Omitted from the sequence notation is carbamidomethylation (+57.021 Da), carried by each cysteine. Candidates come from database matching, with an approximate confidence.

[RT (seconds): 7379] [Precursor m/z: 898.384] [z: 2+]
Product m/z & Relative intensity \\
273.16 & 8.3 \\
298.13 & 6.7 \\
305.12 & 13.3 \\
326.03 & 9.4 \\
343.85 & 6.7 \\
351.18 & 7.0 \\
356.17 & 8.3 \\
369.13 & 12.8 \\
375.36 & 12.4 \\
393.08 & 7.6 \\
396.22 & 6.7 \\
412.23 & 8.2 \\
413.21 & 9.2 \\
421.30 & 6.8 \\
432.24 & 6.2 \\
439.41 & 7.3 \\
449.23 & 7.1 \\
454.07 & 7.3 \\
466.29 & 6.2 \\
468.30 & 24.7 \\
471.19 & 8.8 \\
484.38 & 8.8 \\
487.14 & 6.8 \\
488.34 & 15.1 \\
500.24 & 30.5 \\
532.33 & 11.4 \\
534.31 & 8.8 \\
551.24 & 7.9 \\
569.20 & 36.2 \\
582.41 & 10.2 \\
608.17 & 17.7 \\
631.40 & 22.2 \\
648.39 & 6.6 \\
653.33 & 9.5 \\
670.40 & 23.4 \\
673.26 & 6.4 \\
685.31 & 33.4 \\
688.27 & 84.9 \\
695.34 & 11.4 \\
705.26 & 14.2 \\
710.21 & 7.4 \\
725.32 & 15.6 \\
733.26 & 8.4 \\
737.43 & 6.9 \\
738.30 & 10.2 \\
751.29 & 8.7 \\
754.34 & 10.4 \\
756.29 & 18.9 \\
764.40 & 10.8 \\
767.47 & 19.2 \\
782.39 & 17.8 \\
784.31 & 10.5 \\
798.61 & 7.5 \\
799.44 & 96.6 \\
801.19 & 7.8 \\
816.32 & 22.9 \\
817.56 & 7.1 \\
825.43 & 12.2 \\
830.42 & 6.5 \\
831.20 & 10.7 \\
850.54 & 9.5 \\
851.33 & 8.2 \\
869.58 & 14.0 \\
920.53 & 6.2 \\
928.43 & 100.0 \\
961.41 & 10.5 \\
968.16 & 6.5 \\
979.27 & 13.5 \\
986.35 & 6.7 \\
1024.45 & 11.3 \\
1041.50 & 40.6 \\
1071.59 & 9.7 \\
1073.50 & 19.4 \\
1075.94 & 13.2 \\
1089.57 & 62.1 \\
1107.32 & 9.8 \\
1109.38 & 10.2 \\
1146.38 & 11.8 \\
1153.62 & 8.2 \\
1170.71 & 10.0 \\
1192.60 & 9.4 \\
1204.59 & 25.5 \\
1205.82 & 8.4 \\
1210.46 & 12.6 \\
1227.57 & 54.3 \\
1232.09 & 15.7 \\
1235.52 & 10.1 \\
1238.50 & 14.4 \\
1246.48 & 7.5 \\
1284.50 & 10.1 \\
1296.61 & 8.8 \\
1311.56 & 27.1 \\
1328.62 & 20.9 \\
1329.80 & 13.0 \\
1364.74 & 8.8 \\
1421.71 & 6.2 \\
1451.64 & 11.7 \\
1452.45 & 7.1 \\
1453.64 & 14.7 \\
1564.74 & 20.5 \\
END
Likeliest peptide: (ac)-MMYTGEIENGQMHGR (prob. 99%)
Elemental formula: C73H114N22O25S3 | Backbone bonds with an ion: 10 of 14 | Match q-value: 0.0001 | From protein: MORN repeat family protein (CGC20_6180, A0A3S7X3U7) | Species: Leishmania donovani | Observed mass: 1794.753 Da | Residues the ladder does not order: M1-M2, G5-E6, G10-Q11, G14-R15
Annotation: 305.12 b2, 351.18 y3-H2O, 369.13 y3, 468.30 b3, 500.24 y4, 551.24 b4-H2O, 569.20 b4, 608.17 b5-H2O, 685.31 y6, 782.39 y7-NH3, 799.44 y7, 928.43 y8, 1024.45 y9-NH3, 1041.50 y9, 1227.57 y11, 1296.61 b11, 1311.56 y12-NH3, 1328.62 y12, 1329.80 y12 iso1, 1564.74 b13

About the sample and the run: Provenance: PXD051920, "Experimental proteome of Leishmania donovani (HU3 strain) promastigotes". The sample is from Leishmania donovani. Proteolytic enzyme: trypsin. The mass spectrometer used for acquisition was LTQ Orbitrap Velos. MS2 resolution: low (0.5 m/z tolerance).